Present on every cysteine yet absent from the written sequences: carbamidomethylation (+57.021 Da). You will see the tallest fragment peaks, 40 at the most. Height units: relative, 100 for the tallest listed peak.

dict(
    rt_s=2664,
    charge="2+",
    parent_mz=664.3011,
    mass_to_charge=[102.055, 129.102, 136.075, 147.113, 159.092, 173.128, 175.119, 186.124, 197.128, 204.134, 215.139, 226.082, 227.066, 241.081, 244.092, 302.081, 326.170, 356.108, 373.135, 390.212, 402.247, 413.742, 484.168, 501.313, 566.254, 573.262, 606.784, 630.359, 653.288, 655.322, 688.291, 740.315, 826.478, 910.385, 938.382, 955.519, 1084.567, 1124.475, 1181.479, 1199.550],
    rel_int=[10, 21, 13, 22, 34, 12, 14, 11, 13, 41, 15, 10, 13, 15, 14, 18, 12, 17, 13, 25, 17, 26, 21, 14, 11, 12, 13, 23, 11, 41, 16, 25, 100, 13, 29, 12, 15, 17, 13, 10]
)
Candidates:
  DRVSDDSYWGK (prob. 99%)
Formula: C57H82N16O21
Mass error: +2.7 ppm
Matched intensity: 36%
Backbone bonds with an ion: 6 of 10
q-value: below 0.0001
Order taken from the database: R2-D5, S7-Y8
Assigned peaks: 204.134 [y2], 159.092 [imm. W], 938.382 [b8], 390.212 [y3], 147.113 [y1], 129.102 [y1-H2O], 1124.475 [b9], 688.291 [b6], 1181.479 [b10], 136.075 [imm. Y], 606.784 [y10²⁺], 910.385 [a8], 573.262 [b5], 186.124 [y2-H2O]
Probably co-isolated: QDEEPVEVVQR/2 at m/z 664.33, with 175.119 [y1], 244.092 [b2], 373.135 [b3], 402.247 [y3], 501.313 [y4], 630.359 [y5], 826.478 [y7], 955.519 [y8], 1084.567 [y9]

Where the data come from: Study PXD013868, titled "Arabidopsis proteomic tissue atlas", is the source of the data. The specimen is from Arabidopsis thaliana. Atlas of the proteome and phosphoproteome of 30 tissues of Arabidopsis thaliana Col-0, with protein complex profiling by size-exclusion chromatography in leaf, flower and root, and a seed protein chase experiment with cycloheximide or MG132 over 8 to 24 h. Each sample was deeply fractionated offline, so runs are fractions of samples. Sample details: strain: Columbia-0; genotype: wild type. The digest was prepared with trypsin. The measurements used Q Exactive HF as the mass spectrometer and HCD for fragmentation.